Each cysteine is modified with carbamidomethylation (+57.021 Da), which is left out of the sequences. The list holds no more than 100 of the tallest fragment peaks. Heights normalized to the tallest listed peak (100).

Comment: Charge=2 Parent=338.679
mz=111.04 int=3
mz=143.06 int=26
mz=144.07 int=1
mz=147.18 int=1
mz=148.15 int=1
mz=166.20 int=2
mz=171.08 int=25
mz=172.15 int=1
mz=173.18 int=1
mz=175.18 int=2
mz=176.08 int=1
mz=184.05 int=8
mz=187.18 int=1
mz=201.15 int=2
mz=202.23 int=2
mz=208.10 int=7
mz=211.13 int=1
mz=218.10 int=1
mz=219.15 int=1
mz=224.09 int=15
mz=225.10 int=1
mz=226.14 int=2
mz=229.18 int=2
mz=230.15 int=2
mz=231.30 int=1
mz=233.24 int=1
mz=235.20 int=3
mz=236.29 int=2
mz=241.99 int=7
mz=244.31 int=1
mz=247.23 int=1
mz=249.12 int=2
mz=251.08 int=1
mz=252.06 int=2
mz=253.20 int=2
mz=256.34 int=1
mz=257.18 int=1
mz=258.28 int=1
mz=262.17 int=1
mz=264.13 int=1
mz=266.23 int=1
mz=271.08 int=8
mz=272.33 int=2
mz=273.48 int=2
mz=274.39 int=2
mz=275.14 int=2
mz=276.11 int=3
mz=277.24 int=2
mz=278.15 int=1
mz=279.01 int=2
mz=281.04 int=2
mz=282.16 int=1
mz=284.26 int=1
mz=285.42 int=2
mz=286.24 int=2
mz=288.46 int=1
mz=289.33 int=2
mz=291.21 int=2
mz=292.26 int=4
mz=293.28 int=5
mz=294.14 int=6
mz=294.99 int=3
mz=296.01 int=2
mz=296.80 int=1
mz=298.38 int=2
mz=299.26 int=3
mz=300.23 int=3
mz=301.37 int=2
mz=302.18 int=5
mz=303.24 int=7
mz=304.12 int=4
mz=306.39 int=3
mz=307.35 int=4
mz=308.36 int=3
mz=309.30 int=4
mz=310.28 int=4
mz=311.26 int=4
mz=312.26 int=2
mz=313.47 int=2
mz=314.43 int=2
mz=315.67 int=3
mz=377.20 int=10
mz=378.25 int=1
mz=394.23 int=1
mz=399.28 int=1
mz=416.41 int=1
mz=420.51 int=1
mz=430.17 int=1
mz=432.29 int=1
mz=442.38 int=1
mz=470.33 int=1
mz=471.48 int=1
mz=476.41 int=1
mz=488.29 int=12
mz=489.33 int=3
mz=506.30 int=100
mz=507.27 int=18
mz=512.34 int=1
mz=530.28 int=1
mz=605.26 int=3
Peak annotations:
m/z 235.20: y(2)
m/z 506.30: y(5)
m/z 171.08: b(2)
m/z 241.99: b(3)
m/z 488.29: y(5)-H2O
m/z 224.09: b(3)-H2O
m/z 311.26: b(4)-H2O
m/z 143.06: a(2)
m/z 489.33: y(5)-H2O isotope
m/z 507.27: y(5) isotope
Likeliest peptide: LGASISE (60%)
Neutral mass: 675.343 Da

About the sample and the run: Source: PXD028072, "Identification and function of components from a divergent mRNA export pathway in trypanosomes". The biological material was derived from Trypanosoma cruzi Dm28c. The sample: strain: Dm28c; genotype: wild type. Digested with trypsin. Spectrometer: LTQ Orbitrap XL ETD. The fragment scans are low resolution (about ±0.5 m/z).